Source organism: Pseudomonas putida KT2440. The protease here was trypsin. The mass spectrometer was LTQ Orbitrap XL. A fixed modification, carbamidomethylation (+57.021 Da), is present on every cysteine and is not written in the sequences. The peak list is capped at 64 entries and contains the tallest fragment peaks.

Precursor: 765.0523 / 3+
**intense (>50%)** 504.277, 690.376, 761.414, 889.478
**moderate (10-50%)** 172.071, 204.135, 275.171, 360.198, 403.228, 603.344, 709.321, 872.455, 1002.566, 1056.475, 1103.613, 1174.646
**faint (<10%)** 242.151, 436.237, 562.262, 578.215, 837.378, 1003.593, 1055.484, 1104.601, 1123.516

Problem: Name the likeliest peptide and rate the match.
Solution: GNYNEASVAGGVATLQASVTGAAGK 99%

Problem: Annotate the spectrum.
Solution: b2 = 172.071 | y2 = 204.135 | LQ internal = 242.151 | y3 = 275.171 | y5 = 403.228 | y10-H2O²⁺ = 436.237 | y6 = 504.277 | b5 = 578.215 | y7 = 603.344 | y8 = 690.376 | y9 = 761.414 | y10-NH3 = 872.455 | y10 = 889.478 | y11 = 1002.566 | y12 = 1103.613 | y13 = 1174.646

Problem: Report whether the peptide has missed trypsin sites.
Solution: None present.

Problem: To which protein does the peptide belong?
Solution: Flagellin (fliC, Q88ES5), residues 171 to 195.

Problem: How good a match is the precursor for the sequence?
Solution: The computed m/z is 765.0521; the error is therefore +0.2 ppm.

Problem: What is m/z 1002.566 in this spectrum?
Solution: Ion y11 is the peak at m/z 1002.566: the last 11 residues (LQASVTGAAGK), charge 1+.